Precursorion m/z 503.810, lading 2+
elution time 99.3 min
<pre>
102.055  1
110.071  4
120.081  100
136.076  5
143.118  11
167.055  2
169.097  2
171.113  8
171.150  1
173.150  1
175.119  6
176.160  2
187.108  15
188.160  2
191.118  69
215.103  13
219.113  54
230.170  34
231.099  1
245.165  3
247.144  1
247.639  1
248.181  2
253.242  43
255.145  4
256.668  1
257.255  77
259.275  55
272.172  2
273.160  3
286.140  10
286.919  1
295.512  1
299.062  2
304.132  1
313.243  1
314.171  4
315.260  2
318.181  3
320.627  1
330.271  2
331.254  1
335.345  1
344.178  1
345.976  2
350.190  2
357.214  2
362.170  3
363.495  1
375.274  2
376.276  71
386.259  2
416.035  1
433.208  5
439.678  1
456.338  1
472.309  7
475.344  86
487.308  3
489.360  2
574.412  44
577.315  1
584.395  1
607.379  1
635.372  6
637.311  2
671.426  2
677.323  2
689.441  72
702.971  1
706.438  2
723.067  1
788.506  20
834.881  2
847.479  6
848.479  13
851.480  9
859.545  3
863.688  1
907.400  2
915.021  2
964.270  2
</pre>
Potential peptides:
1) FAVDVVK[TMT6plex], firm, 99%
PTMs: a TMT 6/10/11-plex tag on K7; Explained intensity: 66%; Bonds covered: 6 of 6; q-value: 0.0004; Neutral mass: 1005.605 Da
Fragment matches: 120.081: Imm-F | 475.344: y2 | 689.441: y4 | 376.276: y1 | 191.118: a2 | 219.113: b2 | 574.412: y3 | 230.170: intact tag | 788.506: y5 | 187.108: VD-CO internal | 215.103: VD internal | 143.118: AV-CO internal | 286.140: AVD internal | 171.113: AV internal | 433.208: b4 | 314.171: VDV internal | 318.181: b3 | 859.545: y6 | 671.426: y4-H2O

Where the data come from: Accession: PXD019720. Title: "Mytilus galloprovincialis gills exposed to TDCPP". Source organism: Mytilus galloprovincialis. Conditions of this sample: run type: fraction series; material: gills; mixed conditions: control, solvent control (acetone) and TDCPP 10 µg/L at 7 and 28 days; extract: high pH reversed-phase peptide fraction; fraction: fraction 4. Digestion was done with trypsin. Run on LTQ Orbitrap Elite.